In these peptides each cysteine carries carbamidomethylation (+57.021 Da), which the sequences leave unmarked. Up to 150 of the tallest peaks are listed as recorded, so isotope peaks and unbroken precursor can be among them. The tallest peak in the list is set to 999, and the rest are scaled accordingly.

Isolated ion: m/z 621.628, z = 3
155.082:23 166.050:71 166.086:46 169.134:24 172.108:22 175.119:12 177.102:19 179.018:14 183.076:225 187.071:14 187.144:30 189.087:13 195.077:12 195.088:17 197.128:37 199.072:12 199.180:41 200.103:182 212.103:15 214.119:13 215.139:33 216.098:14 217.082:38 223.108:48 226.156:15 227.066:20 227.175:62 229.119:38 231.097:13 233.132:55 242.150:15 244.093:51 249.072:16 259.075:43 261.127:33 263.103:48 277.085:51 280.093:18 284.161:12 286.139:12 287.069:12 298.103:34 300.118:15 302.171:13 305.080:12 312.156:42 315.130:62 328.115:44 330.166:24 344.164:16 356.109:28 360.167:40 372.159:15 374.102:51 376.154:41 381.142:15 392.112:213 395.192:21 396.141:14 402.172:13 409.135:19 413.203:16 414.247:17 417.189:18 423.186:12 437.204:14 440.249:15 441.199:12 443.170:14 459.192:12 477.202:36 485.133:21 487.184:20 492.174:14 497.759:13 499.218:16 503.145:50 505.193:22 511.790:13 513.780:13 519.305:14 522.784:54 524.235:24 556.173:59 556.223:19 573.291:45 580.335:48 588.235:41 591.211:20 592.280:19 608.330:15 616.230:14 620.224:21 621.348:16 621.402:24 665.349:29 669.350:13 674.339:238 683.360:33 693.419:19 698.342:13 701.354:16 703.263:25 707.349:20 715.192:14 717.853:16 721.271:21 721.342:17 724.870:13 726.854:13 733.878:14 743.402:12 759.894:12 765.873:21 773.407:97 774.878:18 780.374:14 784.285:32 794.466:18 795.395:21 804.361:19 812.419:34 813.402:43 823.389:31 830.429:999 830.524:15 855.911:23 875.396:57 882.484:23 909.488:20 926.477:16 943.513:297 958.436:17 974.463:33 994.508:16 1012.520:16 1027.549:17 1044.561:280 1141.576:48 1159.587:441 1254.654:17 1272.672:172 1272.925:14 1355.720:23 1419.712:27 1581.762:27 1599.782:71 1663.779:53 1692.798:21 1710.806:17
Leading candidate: AQDEM[Oxidation]IDTIGVTRGHGF
ID confidence: 0.99
Runners-up: none in contention
PTMs: oxidation on M5
Elemental formula: C78H123N23O28S
Intensity explained: 69%
Protein: Large ribosomal subunit protein uL3 (rpl-3, P50880)
Residues: 212-228
Taxon: Caenorhabditis elegans
Observed mass: 1861.862 Da
What each peak is:
830.43  y8+
1159.59  y11+
943.51  y9+
1044.56  y10+
674.34  y6+
183.08  b2-NH3+
392.11  DEM[Oxidation] internal
200.10  b2+
1272.67  y12+
773.41  y7+
1599.78  y15-CH4SO+
315.13  b3+
233.13  M[Oxidation]I-CO internal
522.78  y10++
1663.78  y15+
277.09  EM[Oxidation] internal
374.10  DEM[Oxidation]-H2O internal
244.09  QD internal
1141.58  y11-H2O+
223.11  y2+
166.09  y1+
573.29  y5+
259.08  EM[Oxidation]-H2O internal
813.40  y8-NH3+
312.16  IDT-H2O internal
376.15  M[Oxidation]ID internal
360.17  y3+
217.08  DT internal
229.12  ID internal
197.13  TI-H2O internal
477.20  M[Oxidation]IDT internal
812.42  y8-H2O+
298.10  b3-NH3+
215.14  TI internal
261.13  M[Oxidation]I internal
823.39  y15-H2O++
187.14  TI-CO internal
1419.71  y13+
330.17  IDT internal
172.11  a2+
765.87  y14-H2O++
591.21  b5+
774.88  y14++
417.19  y4+
414.25  GVTR internal
1254.65  y12-H2O+
195.09  GH internal
701.35  y13-H2O++
926.48  y9-NH3+
216.10  QD-CO internal
189.09  DT-CO internal
513.78  y10-H2O++
199.07  DT-H2O internal

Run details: Sample: Caenorhabditis elegans. The sample: strain: syp-4::ha(ie29); gfp::cosa-1(meIs8); genotype: HA-tagged SYP-4, GFP-tagged COSA-1; material: meiotic nuclei from germline; time: young adult (48 hours after L1); medium: peptone-enriched nematode growth medium with E. coli OP50; treatment: bait: anti-HA antibody (SYP-4::HA); extract: anti-HA immunoprecipitation, in-gel digestion. Protease: chymotrypsin.